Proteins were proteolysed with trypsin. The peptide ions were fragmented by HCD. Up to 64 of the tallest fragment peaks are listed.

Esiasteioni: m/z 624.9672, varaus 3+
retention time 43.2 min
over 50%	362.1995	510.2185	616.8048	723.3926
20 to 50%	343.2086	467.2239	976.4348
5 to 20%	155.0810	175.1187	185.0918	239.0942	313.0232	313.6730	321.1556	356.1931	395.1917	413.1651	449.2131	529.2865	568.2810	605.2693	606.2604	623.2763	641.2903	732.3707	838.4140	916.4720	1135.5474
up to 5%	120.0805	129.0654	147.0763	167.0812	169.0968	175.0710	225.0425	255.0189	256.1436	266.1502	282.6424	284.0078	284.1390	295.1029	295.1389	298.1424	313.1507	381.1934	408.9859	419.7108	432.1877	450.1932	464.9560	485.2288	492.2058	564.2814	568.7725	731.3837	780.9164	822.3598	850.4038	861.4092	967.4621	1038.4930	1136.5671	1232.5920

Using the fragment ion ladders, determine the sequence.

The precursor at m/z 624.9672, charge 3+, has a neutral mass of 1871.880 Da.

Reading the y ions from the C-terminus, with water plus a proton (19.018) as the start:
y1 175.1187: +156.1009 = R
y3 343.2086: +168.0899 = tentatively A + P, order unknown
y4 529.2865: +186.0779 = W
y6 723.3926: +194.1061 = a mass that would fit P + P
y7 838.4140: +115.0214 = D
y8 967.4621: +129.0481 = E
y9 1038.4930: +71.0309 = A
y10 1135.5474: +97.0544 = P
y11 1232.5920: +97.0446 = P
Last y ion to MH+: 640.30 = an open gap

b series (read from the N-terminus; start 1.007, a proton):
b2 175.0710: +174.0637 = a mass that would fit S + S
b(n) 641.2903: +466.2193 = an open gap

Partial sequence: [gap 174.0637][gap 466.2193]PPAED[gap 194.1061]W[gap 168.0899]R.

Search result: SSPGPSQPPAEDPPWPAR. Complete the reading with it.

The gap of 174.0637 is SS, calculated 174.064.
The gap of 466.2193 is PGPSQ, calculated 466.218.
The gap of 194.1061 is PP, calculated 194.106.
The gap of 168.0899 is PA, calculated 168.090.
Whole peptide: calculated 1871.880 Da, measured 1871.880.

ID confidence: high
Identified fragments: 147.0763 [a2+] | 155.0810 [PG internal] | 167.0812 [SP-H2O internal] | 169.0968 [PA internal] | 175.0710 [b2+] | 175.1187 [y1+] | 185.0918 [SP internal] | 256.1436 [PW-CO internal] | 266.1502 [PPA internal] | 284.1390 [PW internal] | 295.1389 [PSQ-H2O internal] | 313.1507 [PSQ internal] | 313.6730 [y5++] | 343.2086 [y3+] | 362.1995 [y6++] | 381.1934 [PPW internal] | 395.1917 [PPAE internal] | 413.1651 [PAED internal] | 419.7108 [y7++] | 467.2239 [PGPSQ internal] | 510.2185 [PPAED internal] | 529.2865 [y4+] | 568.2810 [y10++] | 616.8048 [y11++] | 623.2763 [b7-H2O+] | 641.2903 [b7+] | 723.3926 [y6+] | 838.4140 [y7+] | 967.4621 [y8+] | 1038.4930 [y9+] | 1135.5474 [y10+] | 1232.5920 [y11+]